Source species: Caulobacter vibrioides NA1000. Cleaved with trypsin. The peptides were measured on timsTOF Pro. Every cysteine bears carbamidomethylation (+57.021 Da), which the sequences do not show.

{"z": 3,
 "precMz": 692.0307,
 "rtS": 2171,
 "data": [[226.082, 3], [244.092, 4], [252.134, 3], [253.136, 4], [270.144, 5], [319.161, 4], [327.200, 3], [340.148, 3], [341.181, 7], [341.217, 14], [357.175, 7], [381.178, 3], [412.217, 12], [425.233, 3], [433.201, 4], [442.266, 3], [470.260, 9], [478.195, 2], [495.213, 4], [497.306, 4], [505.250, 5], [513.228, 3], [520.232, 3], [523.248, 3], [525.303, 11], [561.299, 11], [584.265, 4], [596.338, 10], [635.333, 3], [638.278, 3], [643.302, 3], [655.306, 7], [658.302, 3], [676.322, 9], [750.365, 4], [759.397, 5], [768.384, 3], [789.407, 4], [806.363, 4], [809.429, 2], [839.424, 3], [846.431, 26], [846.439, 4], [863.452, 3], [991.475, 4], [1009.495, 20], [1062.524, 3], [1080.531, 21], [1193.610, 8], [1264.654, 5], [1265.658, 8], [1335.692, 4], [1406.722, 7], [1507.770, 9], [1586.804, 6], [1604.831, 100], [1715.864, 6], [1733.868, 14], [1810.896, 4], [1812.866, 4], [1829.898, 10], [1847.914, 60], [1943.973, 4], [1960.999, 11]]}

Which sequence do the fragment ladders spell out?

The precursor appears at m/z 692.0307 with charge 3+; its neutral mass is 2073.070 Da.

y ladder as read from the C-terminus, with water plus a proton (19.018) as the base:
y 319.161: +300.143 = residues not identified by this step
y 433.201: +114.040 = N
y 561.299: +128.098 = K
y 676.322: +115.023 = D
y 789.407: +113.085 = L/I
y 846.431: +57.024 = G
y 1009.495: +163.064 = Y
y 1080.531: +71.036 = A
y 1193.610: +113.079 = L/I
y 1264.654: +71.044 = A
y 1335.692: +71.038 = A
y 1406.722: +71.030 = A
y 1507.770: +101.048 = T
y 1604.831: +97.061 = P
y 1733.868: +129.037 = E
y 1847.914: +114.046 = N
y 1960.999: +113.085 = L/I
Last y ion to MH+: 113.08 = L/I

b ladder (N-terminus first), start = proton (1.007):
b 341.217: +340.210 = residues not identified by this step
b 470.260: +129.043 = E

Combined: LLNEPTAAALAYGLDKN[gap 300.143]. These steps give only the mass of each gap. Mass does not tell L from I, so L stands for either.

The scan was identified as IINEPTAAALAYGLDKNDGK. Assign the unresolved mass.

300.143 = DGK (calculated 300.143)
The whole peptide comes to 2073.074 Da, against 2073.070 measured.

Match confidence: 99%
Peaks accounted for:
  1604.831 y16
  1847.914 y18
  846.431 y8
  1080.531 y10
  1009.495 y9
  341.217 b3
  1733.868 y17
  412.217 PTAAA internal
  1960.999 y19
  525.303 PTAAAL internal
  561.299 y5
  1829.898 y18-H2O
  676.322 y6
  1507.770 y15
  470.260 b4
  1193.610 y11
  1265.658 y12 isotope
  1406.722 y14
  357.175 INE internal
  341.181 PTAA internal
  1715.864 y17-H2O
  1586.804 y16-H2O
  1264.654 y12
  270.144 PTA internal
  505.250 y9++
  789.407 y7
  433.201 y4
  991.475 y9-H2O
  1335.692 y13
  319.161 y3
  244.092 NE internal
  1943.973 y19-NH3
  442.266 a4
  863.452 b9-H2O
  252.134 PTA-H2O internal
  1062.524 y10-H2O
  327.200 AAAL internal
  226.082 NE-H2O internal